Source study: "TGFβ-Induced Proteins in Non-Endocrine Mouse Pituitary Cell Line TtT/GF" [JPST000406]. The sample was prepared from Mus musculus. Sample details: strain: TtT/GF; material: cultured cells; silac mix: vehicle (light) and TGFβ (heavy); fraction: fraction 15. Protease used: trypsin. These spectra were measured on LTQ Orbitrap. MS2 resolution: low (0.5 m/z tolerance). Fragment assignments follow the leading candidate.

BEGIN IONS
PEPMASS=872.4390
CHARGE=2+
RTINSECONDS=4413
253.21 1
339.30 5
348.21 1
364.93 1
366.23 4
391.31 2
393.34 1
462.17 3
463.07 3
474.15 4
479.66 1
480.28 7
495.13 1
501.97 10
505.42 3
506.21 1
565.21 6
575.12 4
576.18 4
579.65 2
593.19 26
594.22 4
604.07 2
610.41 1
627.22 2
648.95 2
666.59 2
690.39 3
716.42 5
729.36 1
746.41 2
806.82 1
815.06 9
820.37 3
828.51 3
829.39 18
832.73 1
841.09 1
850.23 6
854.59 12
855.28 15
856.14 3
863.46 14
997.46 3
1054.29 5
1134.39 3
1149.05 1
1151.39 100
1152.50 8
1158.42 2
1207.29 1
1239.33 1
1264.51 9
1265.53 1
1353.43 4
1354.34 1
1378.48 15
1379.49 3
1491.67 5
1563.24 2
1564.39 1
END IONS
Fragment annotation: 505.42 [y4], 850.23 [y7 +C(+57.02)GQ], 997.46 [y8 +F], 1151.39 [y10 +PG], 1264.51 [y11 +L], 1378.48 [y12 +N], 1491.67 [y13 +I], 815.06 [y14++ +H], 366.23 [b3 +DHI], 480.28 [b4 +N], 593.19 [b5 +L], 1353.43 [b12], 1134.39 [y10-NH3], 462.17 [b4-H2O], 575.12 [b5-H2O], 565.21 [a5], 863.46 [precursor-H2O++], 594.22 [b5 isotope], 1152.50 [y10 isotope], 1265.53 [y11 isotope], 1354.34 [b12 isotope], 1379.49 [y12 isotope]
Best hit: DHINLPGFC(+57.02)GQNPLR(+6.02) (confident)
Chemical formula: C69[13C]6H116N24O22S
Calculated monoisotopic mass: 1742.8618 Da
Precursor mass error: +0.9 ppm
Explained intensity: 65%
Backbone bonds with an ion: 9 of 14
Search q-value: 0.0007
Neutral mass: 1742.863 Da
Residues whose order the peaks leave open: P6-G7, C9-Q11, P13-R15